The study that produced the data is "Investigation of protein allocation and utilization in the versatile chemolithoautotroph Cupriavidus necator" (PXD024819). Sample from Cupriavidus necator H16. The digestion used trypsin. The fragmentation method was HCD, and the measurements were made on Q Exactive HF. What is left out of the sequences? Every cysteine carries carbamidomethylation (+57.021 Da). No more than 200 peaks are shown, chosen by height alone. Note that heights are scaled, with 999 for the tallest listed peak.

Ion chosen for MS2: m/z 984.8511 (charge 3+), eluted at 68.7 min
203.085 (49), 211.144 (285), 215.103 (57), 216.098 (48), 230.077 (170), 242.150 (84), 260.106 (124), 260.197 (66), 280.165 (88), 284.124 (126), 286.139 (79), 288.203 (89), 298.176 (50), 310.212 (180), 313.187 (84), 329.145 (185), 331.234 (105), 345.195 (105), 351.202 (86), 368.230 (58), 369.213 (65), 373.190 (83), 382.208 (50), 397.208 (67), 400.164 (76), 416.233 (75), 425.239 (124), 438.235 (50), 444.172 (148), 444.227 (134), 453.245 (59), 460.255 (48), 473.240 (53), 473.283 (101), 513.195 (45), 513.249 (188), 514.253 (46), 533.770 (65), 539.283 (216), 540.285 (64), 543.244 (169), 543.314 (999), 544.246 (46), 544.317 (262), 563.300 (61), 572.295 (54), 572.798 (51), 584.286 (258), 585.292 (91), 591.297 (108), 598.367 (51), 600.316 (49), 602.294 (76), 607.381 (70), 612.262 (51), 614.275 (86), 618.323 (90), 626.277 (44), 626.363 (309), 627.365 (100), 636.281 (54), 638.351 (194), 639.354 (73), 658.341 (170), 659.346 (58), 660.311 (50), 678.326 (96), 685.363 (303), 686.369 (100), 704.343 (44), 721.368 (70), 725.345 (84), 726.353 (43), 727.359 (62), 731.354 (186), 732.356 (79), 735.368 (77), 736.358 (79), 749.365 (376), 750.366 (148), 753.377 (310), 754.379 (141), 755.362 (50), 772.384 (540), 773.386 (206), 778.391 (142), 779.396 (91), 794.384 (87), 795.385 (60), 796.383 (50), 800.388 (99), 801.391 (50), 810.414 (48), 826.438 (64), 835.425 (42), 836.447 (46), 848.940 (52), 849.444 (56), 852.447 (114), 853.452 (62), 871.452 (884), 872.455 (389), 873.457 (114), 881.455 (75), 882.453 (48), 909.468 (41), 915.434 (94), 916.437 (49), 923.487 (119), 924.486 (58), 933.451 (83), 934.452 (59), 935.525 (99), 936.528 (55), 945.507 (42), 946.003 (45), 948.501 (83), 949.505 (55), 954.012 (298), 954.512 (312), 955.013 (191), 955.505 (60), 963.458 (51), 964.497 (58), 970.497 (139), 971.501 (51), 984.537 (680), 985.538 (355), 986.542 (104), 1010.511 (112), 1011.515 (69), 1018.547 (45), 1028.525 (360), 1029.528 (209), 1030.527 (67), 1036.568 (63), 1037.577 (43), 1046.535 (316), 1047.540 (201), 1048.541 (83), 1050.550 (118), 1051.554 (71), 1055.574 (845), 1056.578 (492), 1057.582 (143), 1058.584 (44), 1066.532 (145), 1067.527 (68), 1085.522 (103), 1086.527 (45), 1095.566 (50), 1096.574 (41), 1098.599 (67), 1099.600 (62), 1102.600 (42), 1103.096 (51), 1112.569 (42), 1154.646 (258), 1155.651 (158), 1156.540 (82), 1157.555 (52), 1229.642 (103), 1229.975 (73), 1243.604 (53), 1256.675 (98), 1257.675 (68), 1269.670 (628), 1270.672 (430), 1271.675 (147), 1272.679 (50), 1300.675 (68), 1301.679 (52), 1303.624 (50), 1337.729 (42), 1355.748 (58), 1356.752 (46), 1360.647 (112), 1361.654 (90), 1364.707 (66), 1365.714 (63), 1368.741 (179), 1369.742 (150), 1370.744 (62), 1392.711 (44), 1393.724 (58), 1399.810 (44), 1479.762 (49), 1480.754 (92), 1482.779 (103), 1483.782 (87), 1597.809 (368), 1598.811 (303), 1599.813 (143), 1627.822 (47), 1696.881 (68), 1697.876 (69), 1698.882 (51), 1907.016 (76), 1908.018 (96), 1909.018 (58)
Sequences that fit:
#1 MAGLAFSAPSIPLVN(deam)NVDVAIVNDPDAIK (fairly high)
#2 MAGLAFSAPSIPLVNN(deam)VDVAIVNDPDAIK (very low)
Same sequence; the site is what is uncertain.
PTMs: deamidation on N15; Calculated monoisotopic mass: 2951.5314 Da; Protein match: Malonyl CoA-acyl carrier protein transacylase (fabD, Q0K8M0); Position in protein: 214-242; Organism: Cupriavidus necator
What each peak is for the first candidate: b2 203.085, int. IP 211.144, int. VN(deam) 215.103, int. N(deam)N 230.077, int. AGL 242.150, b3 260.106, y2 260.197, int. PSI-18 280.165, int. PDA 284.124, int. DVA 286.139, int. PSI 298.176, int. PLV 310.212, int. AGLA 313.187, int. VN(deam)N 329.145, y3 331.234, a4 345.195, int. APSI 369.213, b4 373.190, int. PDAI 397.208, a5 416.233, int. PLVN(deam) 425.239, int. N(deam)NVD 444.172, b5 444.227, int. PLVN(deam)N 539.283, int. PLVN(deam)N M+1 540.285, y5 543.314, y5 M+1 544.317, a6 563.300, b6 591.297, int. PSIPLV 607.381, int. PLVN(deam)NV 638.351, int. PLVN(deam)NV M+1 639.354, y6 658.341, y6 M+1 659.346, b7-18 660.311, b7 678.326, a8 721.368, b8-18 731.354, b8-18 M+1 732.356, b8 749.365, b8 M+1 750.366, y7-17 755.362, y7 772.384, y7 M+1 773.386, y16^2 848.940, y16^2 M+1 849.444, y8 871.452, y8 M+1 872.455, y8 M+2 873.457, b10-18 915.434, b10-18 M+1 916.437, b10 933.451, b10 M+1 934.452, y18^2 954.012, y18^2 M+1 954.512, y18^2 M+2 955.013, a11 1018.547, b11-18 1028.525, b11-18 M+1 1029.528, b11-18 M+2 1030.527, b11 1046.535, b11 M+1 1047.540, b11 M+2 1048.541, y10 1055.574, y10 M+1 1056.578, y10 M+2 1057.582, y10 M+3 1058.584, y21^2 1102.600, y21^2 M+1 1103.096, y11 1154.646, y11 M+1 1155.651, b13 1256.675, b13 M+1 1257.675, y12 1269.670, y12 M+1 1270.672, y12 M+2 1271.675, y12 M+3 1272.679, b14-18 1337.729, b14 1355.748, b14 M+1 1356.752, y13 1368.741, y13 M+1 1369.742, y13 M+2 1370.744, y14 1482.779, y14 M+1 1483.782, y15 1597.809, y15 M+1 1598.811, y15 M+2 1599.813, y16 1696.881, y16 M+1 1697.876, y16 M+2 1698.882, y18 1907.016, y18 M+1 1908.018, y18 M+2 1909.018